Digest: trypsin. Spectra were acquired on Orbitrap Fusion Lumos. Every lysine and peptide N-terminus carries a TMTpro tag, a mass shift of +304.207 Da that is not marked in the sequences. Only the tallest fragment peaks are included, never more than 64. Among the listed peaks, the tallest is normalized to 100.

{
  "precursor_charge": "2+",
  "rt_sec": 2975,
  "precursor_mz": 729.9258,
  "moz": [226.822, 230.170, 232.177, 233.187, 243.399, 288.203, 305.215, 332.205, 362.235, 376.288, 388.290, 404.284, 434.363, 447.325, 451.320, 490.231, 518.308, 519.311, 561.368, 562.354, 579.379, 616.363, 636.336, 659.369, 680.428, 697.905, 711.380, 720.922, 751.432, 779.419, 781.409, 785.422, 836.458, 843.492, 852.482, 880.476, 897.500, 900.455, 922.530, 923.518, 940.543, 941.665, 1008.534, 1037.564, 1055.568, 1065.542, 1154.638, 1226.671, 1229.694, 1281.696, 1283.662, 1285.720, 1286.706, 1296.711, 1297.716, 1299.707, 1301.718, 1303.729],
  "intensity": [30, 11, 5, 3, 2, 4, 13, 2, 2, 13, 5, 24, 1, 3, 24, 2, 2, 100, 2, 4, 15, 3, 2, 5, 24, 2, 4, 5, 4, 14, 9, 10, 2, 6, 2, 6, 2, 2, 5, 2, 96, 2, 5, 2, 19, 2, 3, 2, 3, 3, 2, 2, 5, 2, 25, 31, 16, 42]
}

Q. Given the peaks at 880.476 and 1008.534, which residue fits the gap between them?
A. The residue matching the gap of 128.058 is glutamine (Q), residue mass 128.059.

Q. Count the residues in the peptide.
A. 7 residues in total.

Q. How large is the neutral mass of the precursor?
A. Taking the proton mass 1.00728 off the m/z and then multiplying by 2 gives 1457.837 Da.

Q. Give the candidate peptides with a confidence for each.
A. VDPYTQK (99%)

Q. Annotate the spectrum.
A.
ion	m/z
b2	519.311
y5	940.543
y1	451.320
y3	680.428
b1	404.284
y6	1055.568
y2	579.379
a1	376.288
intact tag	305.215
b5	880.476
y4	843.492
b6	1008.534
precursor-18^2+	720.922
y5-18	922.530
y2-17	562.354
b3	616.363
a5	852.482
internal-PYTQ	490.231
y5-17	923.518
y6-18	1037.564
y2-18	561.368

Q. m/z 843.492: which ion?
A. m/z 843.492 is assigned as y4, that is, the last 4 residues (YTQK), charge 1+.

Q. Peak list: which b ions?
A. b1, b2, b3, b5 and b6.

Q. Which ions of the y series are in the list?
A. y1, y2, y3, y4, y5 and y6.

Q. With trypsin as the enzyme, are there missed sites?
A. Count: 0.